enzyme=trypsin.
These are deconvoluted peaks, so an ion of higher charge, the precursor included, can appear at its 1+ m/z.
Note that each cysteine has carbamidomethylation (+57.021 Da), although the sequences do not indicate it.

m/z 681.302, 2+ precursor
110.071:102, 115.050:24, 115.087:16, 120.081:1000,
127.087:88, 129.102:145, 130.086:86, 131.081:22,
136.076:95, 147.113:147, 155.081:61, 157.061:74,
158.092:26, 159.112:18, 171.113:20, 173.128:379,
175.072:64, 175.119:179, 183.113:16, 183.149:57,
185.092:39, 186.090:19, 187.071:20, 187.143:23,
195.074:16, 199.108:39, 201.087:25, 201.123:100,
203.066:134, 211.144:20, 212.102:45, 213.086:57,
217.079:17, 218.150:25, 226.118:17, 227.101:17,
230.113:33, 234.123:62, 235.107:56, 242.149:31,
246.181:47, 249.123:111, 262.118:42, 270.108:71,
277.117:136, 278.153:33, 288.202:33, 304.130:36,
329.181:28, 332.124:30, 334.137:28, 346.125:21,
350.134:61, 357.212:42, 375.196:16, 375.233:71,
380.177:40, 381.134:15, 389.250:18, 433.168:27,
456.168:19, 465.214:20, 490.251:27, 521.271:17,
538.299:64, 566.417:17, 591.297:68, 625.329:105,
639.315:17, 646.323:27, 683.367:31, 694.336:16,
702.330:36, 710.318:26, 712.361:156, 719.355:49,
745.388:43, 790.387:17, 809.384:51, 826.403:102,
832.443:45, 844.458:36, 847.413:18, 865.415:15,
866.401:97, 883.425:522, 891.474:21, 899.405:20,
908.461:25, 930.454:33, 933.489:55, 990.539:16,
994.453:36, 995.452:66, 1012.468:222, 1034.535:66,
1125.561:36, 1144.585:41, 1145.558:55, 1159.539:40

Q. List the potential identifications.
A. SDFEGNSSYSLR 0.99

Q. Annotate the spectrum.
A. y1 175.119, y2 288.202, y3 375.233, y4 538.299, y5 625.329, y6 712.361, y7 826.403, y8 883.425, y9 1012.468, y10 1159.539, b2 203.066, b3 350.134, y1-NH3 158.092, y4-NH3 521.271, y7-NH3 809.384, y8-H2O 865.415, y8-NH3 866.401, y9-H2O 994.453, b3-H2O 332.124, a2 175.072, SL-CO internal 173.128, SL-H2O internal 183.113, EG internal 187.071, SL internal 201.123, FE-CO internal 249.123, FE internal 277.117, FEG internal 334.137, imm F 120.081, imm Y 136.076

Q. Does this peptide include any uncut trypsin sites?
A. Missed sites: 0.

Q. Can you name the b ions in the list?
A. b2 and b3.